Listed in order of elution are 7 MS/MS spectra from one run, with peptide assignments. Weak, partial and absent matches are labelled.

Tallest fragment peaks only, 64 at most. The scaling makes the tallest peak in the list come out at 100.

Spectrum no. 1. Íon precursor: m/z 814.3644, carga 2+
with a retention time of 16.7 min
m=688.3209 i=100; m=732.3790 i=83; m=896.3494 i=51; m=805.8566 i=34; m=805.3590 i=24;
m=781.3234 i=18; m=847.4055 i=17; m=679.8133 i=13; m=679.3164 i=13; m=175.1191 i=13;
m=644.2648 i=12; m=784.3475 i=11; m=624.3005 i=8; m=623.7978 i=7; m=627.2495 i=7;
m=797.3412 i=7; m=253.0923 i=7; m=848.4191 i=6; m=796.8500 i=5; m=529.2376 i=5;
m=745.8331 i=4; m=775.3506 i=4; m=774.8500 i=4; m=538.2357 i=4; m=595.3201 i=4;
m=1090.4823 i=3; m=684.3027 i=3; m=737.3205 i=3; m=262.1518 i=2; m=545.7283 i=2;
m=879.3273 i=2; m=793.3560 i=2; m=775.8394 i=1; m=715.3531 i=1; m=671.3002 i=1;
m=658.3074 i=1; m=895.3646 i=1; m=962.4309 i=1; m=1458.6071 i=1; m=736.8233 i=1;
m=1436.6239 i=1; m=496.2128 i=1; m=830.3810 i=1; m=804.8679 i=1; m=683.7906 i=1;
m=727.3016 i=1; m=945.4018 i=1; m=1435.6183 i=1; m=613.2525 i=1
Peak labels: 175.1191 y1, 262.1518 y2, 595.3201 y5, 732.3790 y6, 847.4055 y7, 962.4309 y8, 1090.4823 y9, 623.7978 y10^2, 688.3209 y11^2, 745.8331 y12^2, 253.0923 b2, 538.2357 b4, 781.3234 b6, 896.3494 b7, 627.2495 b10^2, 683.7906 b11^2, 727.3016 b12^2, 715.3531 y6-NH3, 830.3810 y7-NH3, 945.4018 y8-NH3, 679.3164 y11-H2O^2, 679.8133 y11-NH3^2, 736.8233 y12-H2O^2, 737.3205 y12-NH3^2, 879.3273 b7-NH3, 805.3590 parent-H2O^2, 805.8566 parent-NH3^2, 529.2376 int N(deam)ERQ, 624.3005 y10^2 iso1
Rank 1: HN(deam)ERQDDHGYISR
Estimated confidence: very strong, 99%
Could also be: n/a
Modified residues: deamidation on N2; Elemental formula: C66H98N24O25; Share of listed intensity explained: 86%; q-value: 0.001

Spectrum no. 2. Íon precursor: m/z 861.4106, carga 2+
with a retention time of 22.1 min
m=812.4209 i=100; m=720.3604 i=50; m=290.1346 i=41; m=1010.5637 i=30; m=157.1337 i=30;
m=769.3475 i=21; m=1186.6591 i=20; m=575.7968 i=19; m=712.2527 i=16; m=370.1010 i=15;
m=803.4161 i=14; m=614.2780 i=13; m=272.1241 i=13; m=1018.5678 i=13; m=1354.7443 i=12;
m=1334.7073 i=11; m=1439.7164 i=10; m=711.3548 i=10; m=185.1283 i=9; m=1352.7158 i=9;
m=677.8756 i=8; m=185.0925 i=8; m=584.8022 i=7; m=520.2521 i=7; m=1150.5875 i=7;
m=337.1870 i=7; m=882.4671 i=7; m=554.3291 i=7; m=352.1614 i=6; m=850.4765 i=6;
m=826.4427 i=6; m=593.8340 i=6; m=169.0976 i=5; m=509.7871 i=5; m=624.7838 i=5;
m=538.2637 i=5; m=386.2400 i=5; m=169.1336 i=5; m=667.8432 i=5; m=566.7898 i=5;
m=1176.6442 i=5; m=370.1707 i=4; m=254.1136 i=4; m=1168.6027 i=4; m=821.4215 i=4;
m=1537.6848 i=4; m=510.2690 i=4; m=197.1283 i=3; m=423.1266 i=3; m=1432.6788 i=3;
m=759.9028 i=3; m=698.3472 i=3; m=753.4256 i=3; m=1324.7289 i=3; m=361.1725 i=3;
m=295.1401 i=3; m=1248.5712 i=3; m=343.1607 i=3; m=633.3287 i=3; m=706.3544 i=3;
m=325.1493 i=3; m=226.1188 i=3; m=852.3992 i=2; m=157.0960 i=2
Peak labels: 370.1010 y3, 712.2527 y7, 1537.6848 y14, 769.3475 y14^2, 185.1283 b2, 753.4256 b7, 882.4671 b8, 1010.5637 b9, 1352.7158 b13, 272.1241 y3-H3PO4, 343.1607 y4-H3PO4, 423.1266 y4-H2O, 614.2780 y7-H3PO4, 1439.7164 y14-H3PO4, 720.3604 y14-H3PO4^2, 1176.6442 b11-H2O, 1334.7073 b13-H2O, 759.9028 b15-H3PO4^2, 157.1337 a2, 1324.7289 a13, 812.4209 parent-H3PO4^2, 852.3992 parent-H2O^2, 157.0960 int PS-CO, 169.0976 int AP, 169.1336 int PV-CO, 185.0925 int PS, 197.1283 int PV, 698.3472 int PVSREE
Rank 1: AIPVSREEKPSSAPS(ph)S
Estimated confidence: very weak, 35%
Could also be: AIPVSREEKPSS(ph)APSS, very weak, 30%; AIPVSREEKPS(ph)SAPSS, very weak, 25%

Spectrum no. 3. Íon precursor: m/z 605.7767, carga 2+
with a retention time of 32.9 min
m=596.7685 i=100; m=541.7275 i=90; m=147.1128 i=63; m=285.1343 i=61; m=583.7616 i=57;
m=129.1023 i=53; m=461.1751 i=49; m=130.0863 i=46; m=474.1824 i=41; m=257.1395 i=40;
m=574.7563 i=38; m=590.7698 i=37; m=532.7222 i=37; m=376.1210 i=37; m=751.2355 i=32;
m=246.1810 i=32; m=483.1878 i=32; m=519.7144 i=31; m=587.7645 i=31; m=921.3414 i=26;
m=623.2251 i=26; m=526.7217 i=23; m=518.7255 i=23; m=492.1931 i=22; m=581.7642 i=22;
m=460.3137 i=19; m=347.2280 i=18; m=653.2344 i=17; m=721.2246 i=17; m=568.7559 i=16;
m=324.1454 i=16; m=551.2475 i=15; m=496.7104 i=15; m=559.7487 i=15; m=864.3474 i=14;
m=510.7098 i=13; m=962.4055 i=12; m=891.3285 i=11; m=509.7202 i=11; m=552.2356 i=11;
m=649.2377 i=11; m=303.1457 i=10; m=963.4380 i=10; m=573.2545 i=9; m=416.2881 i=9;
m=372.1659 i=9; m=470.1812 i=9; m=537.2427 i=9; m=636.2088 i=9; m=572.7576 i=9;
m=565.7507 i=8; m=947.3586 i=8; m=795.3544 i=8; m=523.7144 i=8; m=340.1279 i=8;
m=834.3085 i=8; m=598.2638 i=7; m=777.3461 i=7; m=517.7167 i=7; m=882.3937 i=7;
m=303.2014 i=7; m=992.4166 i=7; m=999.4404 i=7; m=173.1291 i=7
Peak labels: 147.1128 y1, 246.1810 y2, 347.2280 y3, 460.3137 y4, 537.2427 y9^2, 285.1343 b2, 372.1659 b3, 636.2088 b5, 751.2355 b6, 376.1210 b6^2, 483.1878 b8^2, 532.7222 b9^2, 129.1023 y1-H2O, 130.0863 y1-NH3, 947.3586 b8-H2O, 474.1824 b8-H2O^2, 523.7144 b9-H2O^2, 257.1395 a2, 596.7685 parent-H2O^2
Rank 1: HFSPEDLTVK + a calcium ion in place of two protons (+37.947 Da) (site open)
Estimated confidence: strong, 90%
Could also be: n/a

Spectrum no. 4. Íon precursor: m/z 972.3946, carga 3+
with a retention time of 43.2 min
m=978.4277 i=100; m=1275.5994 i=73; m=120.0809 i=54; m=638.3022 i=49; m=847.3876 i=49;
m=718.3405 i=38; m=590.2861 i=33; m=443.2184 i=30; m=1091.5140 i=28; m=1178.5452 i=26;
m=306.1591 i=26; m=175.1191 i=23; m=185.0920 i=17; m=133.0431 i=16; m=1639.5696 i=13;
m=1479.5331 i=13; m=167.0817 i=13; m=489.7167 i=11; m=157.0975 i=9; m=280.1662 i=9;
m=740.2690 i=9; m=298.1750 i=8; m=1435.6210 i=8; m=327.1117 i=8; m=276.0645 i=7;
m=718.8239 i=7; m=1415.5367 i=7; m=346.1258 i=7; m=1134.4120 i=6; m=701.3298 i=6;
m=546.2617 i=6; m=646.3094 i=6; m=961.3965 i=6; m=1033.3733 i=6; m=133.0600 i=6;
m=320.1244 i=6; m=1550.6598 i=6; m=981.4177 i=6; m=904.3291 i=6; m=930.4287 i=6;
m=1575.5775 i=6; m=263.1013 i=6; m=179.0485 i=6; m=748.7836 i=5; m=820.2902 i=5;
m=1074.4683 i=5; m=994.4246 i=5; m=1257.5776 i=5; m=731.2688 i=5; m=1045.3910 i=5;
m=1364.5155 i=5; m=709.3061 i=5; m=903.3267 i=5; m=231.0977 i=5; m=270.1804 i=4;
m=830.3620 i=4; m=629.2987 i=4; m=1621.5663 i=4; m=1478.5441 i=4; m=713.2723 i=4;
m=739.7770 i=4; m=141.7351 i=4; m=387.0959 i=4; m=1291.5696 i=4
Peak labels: 175.1191 y1, 306.1591 y2, 443.2184 y3, 590.2861 y4, 718.3405 y5, 847.3876 y6, 978.4277 y7, 489.7167 y7^2, 1091.5140 y8, 546.2617 y8^2, 1178.5452 y9, 1275.5994 y10, 638.3022 y10^2, 1435.6210 y11, 1550.6598 y12, 320.1244 b3, 904.3291 b8, 1033.3733 b9, 1134.4120 b10, 1364.5155 b12, 1479.5331 b13, 740.2690 b13^2, 1639.5696 b14, 820.2902 b14^2, 830.3620 y6-NH3, 961.3965 y7-NH3, 1257.5776 y10-H2O, 629.2987 y10-H2O^2, 709.3061 y11-H2O^2, 1415.5367 b13-CH4SO, 731.2688 b13-H2O^2, 1621.5663 b14-H2O, 903.3267 b16-H2O^2, 157.0975 int PS-CO, 167.0817 int PS-H2O, 185.0920 int PS, 231.0977 int ET, 263.1013 int DF, 276.0645 int DC(cam), 280.1662 int PSI-H2O, 298.1750 int PSI, 346.1258 int TED, 120.0809 immonium F, 133.0431 immonium C(cam)
Rank 1: GDFN(deam)GQM(ox)HETTEDC(cam)PSIMEQFHMR picked at isotope +1
Estimated confidence: strong, 85%
Could also be: n/a
Modified residues: deamidation on N4, oxidation on M7 and carbamidomethylation on C14; Elemental formula: C119H176N34O44S4; Share of listed intensity explained: 88%

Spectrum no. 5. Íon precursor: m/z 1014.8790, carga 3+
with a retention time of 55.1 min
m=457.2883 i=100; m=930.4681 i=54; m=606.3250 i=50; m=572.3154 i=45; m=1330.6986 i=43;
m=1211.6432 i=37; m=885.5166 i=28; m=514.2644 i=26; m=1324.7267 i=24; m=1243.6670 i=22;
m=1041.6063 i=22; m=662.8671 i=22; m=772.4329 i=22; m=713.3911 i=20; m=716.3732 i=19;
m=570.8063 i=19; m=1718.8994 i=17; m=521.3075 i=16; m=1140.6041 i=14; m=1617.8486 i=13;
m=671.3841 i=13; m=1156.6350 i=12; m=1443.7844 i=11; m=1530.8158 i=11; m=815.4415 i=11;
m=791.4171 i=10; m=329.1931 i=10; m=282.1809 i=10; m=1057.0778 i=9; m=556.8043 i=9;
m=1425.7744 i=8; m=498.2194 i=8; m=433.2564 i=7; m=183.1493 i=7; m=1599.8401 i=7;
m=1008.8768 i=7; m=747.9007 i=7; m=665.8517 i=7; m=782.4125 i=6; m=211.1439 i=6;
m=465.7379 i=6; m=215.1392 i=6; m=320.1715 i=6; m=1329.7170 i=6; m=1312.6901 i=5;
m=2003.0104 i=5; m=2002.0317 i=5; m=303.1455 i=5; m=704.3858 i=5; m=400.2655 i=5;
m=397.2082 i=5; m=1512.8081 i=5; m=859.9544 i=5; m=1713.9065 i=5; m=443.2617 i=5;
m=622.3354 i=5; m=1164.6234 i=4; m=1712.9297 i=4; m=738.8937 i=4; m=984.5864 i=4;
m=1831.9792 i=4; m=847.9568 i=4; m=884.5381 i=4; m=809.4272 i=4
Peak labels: 400.2655 y3, 457.2883 y4, 572.3154 y5, 671.3841 y6, 772.4329 y7, 885.5166 y8, 443.2617 y8^2, 984.5864 y9, 1041.6063 y10, 521.3075 y10^2, 1156.6350 y11, 1243.6670 y12, 622.3354 y12^2, 1330.6986 y13, 665.8517 y13^2, 1443.7844 y14, 1530.8158 y15, 1617.8486 y16, 809.4272 y16^2, 1718.8994 y17, 859.9544 y17^2, 1831.9792 y18, 1057.0778 y21^2, 320.1715 b2, 433.2564 b3, 716.3732 b6, 815.4415 b7, 930.4681 b8, 465.7379 b8^2, 514.2644 b9^2, 1140.6041 b10, 570.8063 b10^2, 1211.6432 b11, 606.3250 b11^2, 1324.7267 b12, 662.8671 b12^2, 1425.7744 b13, 713.3911 b13^2, 1512.8081 b14, 1599.8401 b15, 1712.9297 b16, 2002.0317 b19, 1312.6901 y13-H2O, 303.1455 b2-NH3, 704.3858 b13-H2O^2, 747.9007 b14-H2O^2, 791.4171 b15-H2O^2, 847.9568 b16-H2O^2, 1008.8768 parent-H2O^3, 183.1493 int IP-CO, 211.1439 int IP, 215.1392 int IT, 282.1809 int IPA, 397.2082 int IPAD, 498.2194 int PADVD
Rank 1: YRIPADVDPLAITSSLSSDGVLTVN(deam)GPRK
Estimated confidence: very strong, 99%
Could also be: n/a
Modified residues: deamidation on N25; Elemental formula: C133H220N36O45; Share of listed intensity explained: 94%; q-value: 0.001

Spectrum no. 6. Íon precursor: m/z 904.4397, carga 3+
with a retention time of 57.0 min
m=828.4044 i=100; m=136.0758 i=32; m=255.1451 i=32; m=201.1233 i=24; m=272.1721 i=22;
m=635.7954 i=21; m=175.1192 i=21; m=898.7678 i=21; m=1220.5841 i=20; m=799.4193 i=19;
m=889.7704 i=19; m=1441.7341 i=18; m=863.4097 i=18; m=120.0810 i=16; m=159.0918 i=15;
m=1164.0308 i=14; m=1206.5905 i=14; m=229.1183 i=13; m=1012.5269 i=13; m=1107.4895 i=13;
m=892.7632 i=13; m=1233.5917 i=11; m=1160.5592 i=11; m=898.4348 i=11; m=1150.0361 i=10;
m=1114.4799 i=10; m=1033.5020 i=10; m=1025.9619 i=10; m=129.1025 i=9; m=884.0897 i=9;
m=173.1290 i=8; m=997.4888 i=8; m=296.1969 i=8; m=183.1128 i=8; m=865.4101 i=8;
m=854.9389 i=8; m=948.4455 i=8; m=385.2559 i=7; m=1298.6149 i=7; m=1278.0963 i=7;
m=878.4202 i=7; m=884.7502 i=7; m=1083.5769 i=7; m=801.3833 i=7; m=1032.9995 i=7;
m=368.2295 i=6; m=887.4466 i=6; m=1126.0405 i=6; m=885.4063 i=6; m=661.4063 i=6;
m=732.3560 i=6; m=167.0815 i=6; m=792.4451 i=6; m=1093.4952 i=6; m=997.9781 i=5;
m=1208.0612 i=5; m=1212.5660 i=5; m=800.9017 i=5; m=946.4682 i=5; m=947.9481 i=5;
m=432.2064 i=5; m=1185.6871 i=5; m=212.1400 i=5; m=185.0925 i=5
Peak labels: 175.1192 y1, 272.1721 y2, 385.2559 y3, 661.4063 y5, 792.4451 y6, 1012.5269 y8, 1083.5769 y9, 1441.7341 y12, 799.4193 y13^2, 828.4044 y21^3, 229.1183 b2, 1114.4799 b10, 635.7954 b11^2, 1025.9619 b18^2, 1107.4895 b19^2, 1164.0308 b20^2, 1220.5841 b21^2, 255.1451 y2-NH3, 368.2295 y3-NH3, 947.9481 y15-NH3^2, 997.4888 y16-NH3^2, 1032.9995 y17-NH3^2, 1126.0405 y18-NH3^2, 1233.5917 y21-NH3^2, 201.1233 a2, 898.4348 parent-H2O^3, 898.7678 parent-NH3^3, 120.0810 immonium F, 136.0758 immonium Y, 159.0918 immonium W, 948.4455 y15-NH3^2 iso1, 1033.5020 y17-NH3^2 iso1
Rank 1: VEGGTWAVYERPNFAGYMYILPR with a sodium ion in place of a proton (+21.982 Da) (unlocalised)
Estimated confidence: strong, 90%
Could also be: n/a

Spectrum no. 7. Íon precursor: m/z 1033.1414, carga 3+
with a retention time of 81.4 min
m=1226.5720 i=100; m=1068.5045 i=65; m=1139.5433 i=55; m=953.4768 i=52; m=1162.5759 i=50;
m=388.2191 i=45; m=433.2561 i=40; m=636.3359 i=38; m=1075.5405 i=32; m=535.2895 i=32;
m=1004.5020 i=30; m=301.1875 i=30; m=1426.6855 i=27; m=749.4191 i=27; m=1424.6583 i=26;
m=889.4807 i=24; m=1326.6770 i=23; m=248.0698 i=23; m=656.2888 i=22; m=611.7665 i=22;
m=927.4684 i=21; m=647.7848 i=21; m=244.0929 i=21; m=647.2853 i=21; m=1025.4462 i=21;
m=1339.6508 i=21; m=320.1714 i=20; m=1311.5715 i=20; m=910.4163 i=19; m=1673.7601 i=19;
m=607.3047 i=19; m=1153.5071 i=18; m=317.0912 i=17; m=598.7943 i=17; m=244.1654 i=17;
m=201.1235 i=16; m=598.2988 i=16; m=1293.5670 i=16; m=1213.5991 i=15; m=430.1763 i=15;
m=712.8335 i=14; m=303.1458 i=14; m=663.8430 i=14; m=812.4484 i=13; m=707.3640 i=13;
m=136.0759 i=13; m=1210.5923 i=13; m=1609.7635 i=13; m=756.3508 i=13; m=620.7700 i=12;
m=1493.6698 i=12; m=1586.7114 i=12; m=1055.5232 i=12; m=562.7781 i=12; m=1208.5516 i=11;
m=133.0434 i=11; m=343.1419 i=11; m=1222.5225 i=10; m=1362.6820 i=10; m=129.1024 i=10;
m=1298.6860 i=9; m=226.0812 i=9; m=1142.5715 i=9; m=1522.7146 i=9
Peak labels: 244.1654 y2, 301.1875 y3, 388.2191 y4, 535.2895 y5, 636.3359 y6, 749.4191 y7, 953.4768 y9, 1068.5045 y10, 1139.5433 y11, 1226.5720 y12, 1339.6508 y13, 1426.6855 y14, 1586.7114 y15, 1673.7601 y16, 320.1714 b2, 433.2561 b3, 910.4163 b7, 1025.4462 b8, 1153.5071 b9, 620.7700 b10^2, 1311.5715 b11, 656.2888 b11^2, 1424.6583 b12, 712.8335 b12^2, 756.3508 b13^2, 129.1024 y1-H2O, 889.4807 y9-CH4SO, 1004.5020 y10-CH4SO, 1075.5405 y11-CH4SO, 1162.5759 y12-CH4SO, 1208.5516 y12-H2O, 1362.6820 y14-CH4SO, 1522.7146 y15-CH4SO, 1609.7635 y16-CH4SO, 303.1458 b2-NH3, 812.4484 b7-H3PO4, 927.4684 b8-H3PO4, 1055.5232 b9-H3PO4, 1142.5715 b10-H3PO4, 1222.5225 b10-H2O, 611.7665 b10-H2O^2, 1213.5991 b11-H3PO4, 1293.5670 b11-H2O, 607.3047 b11-H3PO4^2, 647.2853 b11-H2O^2, 647.7848 b11-NH3^2, 1326.6770 b12-H3PO4, 663.8430 b12-H3PO4^2, 1493.6698 b13-H2O, 707.3640 b13-H3PO4^2, 201.1235 int LS, 244.0929 int DQ, 248.0698 int SC(cam), 133.0434 immonium C(cam), 136.0759 immonium Y
Rank 1: YRLPS(ph)NVDQSALSC(cam)SLSADGM(ox)LTFSGPK
Estimated confidence: very strong, 98%
Could also be: n/a
Modified residues: phosphorylation on S5, carbamidomethylation on C14 and oxidation on M21; Elemental formula: C128H206N35O48PS2; Share of listed intensity explained: 92%; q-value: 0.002

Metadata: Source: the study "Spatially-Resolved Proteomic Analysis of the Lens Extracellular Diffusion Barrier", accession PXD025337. Sample source (organism): Bos taurus. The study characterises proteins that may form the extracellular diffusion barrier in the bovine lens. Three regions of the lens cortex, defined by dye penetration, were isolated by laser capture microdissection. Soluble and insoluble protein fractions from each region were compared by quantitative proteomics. Sample conditions: material: lens cortex (laser capture microdissected). The protease used was trypsin. The instrument in this experiment was Q Exactive Plus; ions were fragmented by HCD.